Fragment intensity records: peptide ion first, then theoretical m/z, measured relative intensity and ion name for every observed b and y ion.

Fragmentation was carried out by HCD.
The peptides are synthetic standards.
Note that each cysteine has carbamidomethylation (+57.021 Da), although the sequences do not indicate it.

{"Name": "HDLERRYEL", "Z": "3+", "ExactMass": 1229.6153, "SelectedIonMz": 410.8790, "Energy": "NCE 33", "Mz": [547.29, 433.23, 489.77, 253.09, 132.10, 368.71, 366.18, 580.31, 404.21, 495.22], "intensity": [100, 51, 50, 33, 26, 24, 7, 5, 4, 4], "annotation": ["y8²⁺", "y6²⁺", "y7²⁺", "b2", "y1", "y5²⁺", "b3", "y4", "b6²⁺", "b4"]}

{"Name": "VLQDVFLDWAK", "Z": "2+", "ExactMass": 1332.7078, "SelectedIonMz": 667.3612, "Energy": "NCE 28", "Mz": [779.41, 993.50, 1121.56, 213.16, 561.28, 632.34, 878.48, 519.26, 456.25, 404.23, 341.22, 218.15, 617.83, 555.31, 147.11, 1234.65, 390.21, 702.38, 439.74, 930.49, 815.47], "intensity": [100, 94, 81, 59, 48, 38, 36, 35, 29, 28, 23, 19, 17, 15, 11, 9, 5, 4, 3, 3, 2], "annotation": ["y6", "y8", "y9", "b2", "y9²⁺", "y5", "y7", "y4", "b4", "y3", "b3", "y2", "y10²⁺", "b5", "y1", "y10", "y6²⁺", "b6", "y7²⁺", "b8", "b7"]}

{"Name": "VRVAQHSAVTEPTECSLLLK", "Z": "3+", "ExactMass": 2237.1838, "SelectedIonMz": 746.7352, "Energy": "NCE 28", "Mz": [1060.57, 474.77, 425.24, 589.82, 530.79, 389.72, 1290.66, 1178.63, 525.30, 1189.61, 147.11, 346.20, 554.34, 691.40, 733.43, 862.47, 933.46, 963.52, 260.20, 638.34, 990.00, 1389.73, 849.47, 187.14, 753.39, 876.92, 1460.77], "intensity": [100, 83, 77, 73, 55, 48, 38, 25, 20, 18, 12, 12, 12, 12, 10, 10, 10, 10, 8, 8, 8, 8, 5, 2, 2, 2, 2], "annotation": ["y9", "b9²⁺", "b8²⁺", "b11²⁺", "y9²⁺", "b7²⁺", "y11", "b11", "b10²⁺", "y10", "y1", "b6²⁺", "b5", "b6", "y6", "y7", "b17²⁺", "y8", "y2", "b12²⁺", "b18²⁺", "y12", "b8", "y3²⁺", "b14²⁺", "b16²⁺", "y13"]}

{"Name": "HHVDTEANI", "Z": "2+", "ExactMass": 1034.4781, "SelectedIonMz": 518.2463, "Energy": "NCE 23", "Mz": [790.35, 452.70, 904.39, 719.31, 246.14, 395.68, 360.16, 132.10, 489.22, 275.13, 317.18, 590.27, 374.19, 295.64, 446.22, 547.27], "intensity": [100, 87, 62, 49, 47, 43, 23, 21, 11, 10, 10, 8, 6, 1, 1, 1], "annotation": ["b7", "b8²⁺", "b8", "b6", "y2", "b7²⁺", "b6²⁺", "y1", "b4", "b2", "y3", "b5", "b3", "b5²⁺", "y4", "y5"]}

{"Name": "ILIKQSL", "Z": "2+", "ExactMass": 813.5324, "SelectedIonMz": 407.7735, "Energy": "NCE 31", "Mz": [475.29, 588.37, 132.10, 227.18, 347.19, 701.46, 219.13, 683.45], "intensity": [100, 79, 63, 54, 44, 29, 18, 8], "annotation": ["y4", "y5", "y1", "b2", "y3", "y6", "y2", "b6"]}

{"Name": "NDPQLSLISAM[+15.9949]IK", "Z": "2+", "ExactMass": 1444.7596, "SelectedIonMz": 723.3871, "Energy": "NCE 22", "Mz": [608.85, 878.50, 565.30, 568.27, 678.39, 791.47, 991.59, 230.08, 455.19, 1216.70, 478.27, 655.30, 666.37, 881.47, 327.13, 407.23, 768.39, 147.11, 1119.64], "intensity": [100, 16, 11, 9, 9, 6, 6, 5, 4, 4, 3, 3, 3, 3, 2, 2, 2, 1, 1], "annotation": ["y11²⁺", "y8", "y5", "b5", "y6", "y7", "y9", "b2", "b4", "y11", "y4", "b6", "y12²⁺", "b8", "b3", "y3", "b7", "y1", "y10"]}

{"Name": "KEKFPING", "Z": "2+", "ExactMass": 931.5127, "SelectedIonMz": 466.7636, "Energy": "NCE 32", "Mz": [190.08, 400.22, 743.45, 533.31, 315.68, 804.43, 547.29, 675.38, 386.24, 258.14, 372.23, 303.17], "intensity": [100, 57, 54, 49, 41, 27, 20, 20, 16, 11, 11, 7], "annotation": ["y2", "y4", "b6", "b4", "b5²⁺", "y7", "y5", "y6", "b3", "b2", "b6²⁺", "y3"]}